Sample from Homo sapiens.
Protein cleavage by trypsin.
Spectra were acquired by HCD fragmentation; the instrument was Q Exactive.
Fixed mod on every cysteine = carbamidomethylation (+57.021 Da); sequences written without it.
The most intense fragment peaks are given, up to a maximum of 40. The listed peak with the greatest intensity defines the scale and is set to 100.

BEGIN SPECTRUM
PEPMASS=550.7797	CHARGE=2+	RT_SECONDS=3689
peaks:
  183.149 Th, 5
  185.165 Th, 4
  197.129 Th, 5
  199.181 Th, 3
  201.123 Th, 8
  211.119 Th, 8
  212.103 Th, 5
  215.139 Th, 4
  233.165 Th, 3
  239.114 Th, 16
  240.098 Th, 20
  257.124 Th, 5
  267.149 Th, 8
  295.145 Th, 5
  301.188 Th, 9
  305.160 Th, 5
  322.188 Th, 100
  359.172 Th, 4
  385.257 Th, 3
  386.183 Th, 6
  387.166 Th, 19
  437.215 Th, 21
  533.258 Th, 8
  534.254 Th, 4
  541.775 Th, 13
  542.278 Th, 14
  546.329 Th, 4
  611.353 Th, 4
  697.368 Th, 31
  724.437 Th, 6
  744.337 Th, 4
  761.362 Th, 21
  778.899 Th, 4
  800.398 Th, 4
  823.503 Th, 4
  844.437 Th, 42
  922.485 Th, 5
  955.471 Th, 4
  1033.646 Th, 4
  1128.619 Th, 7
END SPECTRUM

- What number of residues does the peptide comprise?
  Residues: 8.

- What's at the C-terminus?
  Arginine, R.

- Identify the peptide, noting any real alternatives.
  {"QQFFIDFR": 0.98}

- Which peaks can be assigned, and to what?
  322.188 -> y2, 437.215 -> y3, 697.368 -> y5, 844.437 -> y6, 257.124 -> b2, 305.160 -> y2-NH3, 955.471 -> y7-NH3, 239.114 -> b2-H2O, 240.098 -> b2-NH3, 386.183 -> b3-H2O, 387.166 -> b3-NH3, 761.362 -> b6-H2O, 541.775 -> p-H2O^2+, 267.149 -> internal-FF-CO, 295.145 -> internal-FF, 542.278 -> p-H2O^2+ iso1
Further peaks fit a co-eluting peptide: TVSGVNGPLVILDHVK [z=3] - 201.123 -> b2, 611.353 -> y5, 724.437 -> y6, 823.503 -> y7, 1033.646 -> y9